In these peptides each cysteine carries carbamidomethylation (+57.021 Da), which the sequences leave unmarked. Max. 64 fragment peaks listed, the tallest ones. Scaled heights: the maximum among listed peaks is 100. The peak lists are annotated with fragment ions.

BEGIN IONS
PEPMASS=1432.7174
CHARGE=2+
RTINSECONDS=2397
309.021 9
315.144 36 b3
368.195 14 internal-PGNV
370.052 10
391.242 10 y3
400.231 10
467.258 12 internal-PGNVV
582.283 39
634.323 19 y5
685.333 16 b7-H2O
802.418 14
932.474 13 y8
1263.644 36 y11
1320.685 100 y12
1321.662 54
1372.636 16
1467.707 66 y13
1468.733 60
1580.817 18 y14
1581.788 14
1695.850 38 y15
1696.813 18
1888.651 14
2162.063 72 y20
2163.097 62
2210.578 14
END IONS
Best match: AWGLSSTPGNVVDIFGPSFNAINEMIK [probable]
Theoretical neutral mass: 2863.4215 Da
Precursor mass error: -0.4 ppm
Share of listed intensity explained: 57%
Cleavages seen: 10 of 26

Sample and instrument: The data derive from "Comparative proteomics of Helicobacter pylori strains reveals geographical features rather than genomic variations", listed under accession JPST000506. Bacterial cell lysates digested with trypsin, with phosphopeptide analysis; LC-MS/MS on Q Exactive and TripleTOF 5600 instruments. Conditions of this sample: organism: Helicobacter pylori. For digestion, trypsin was used.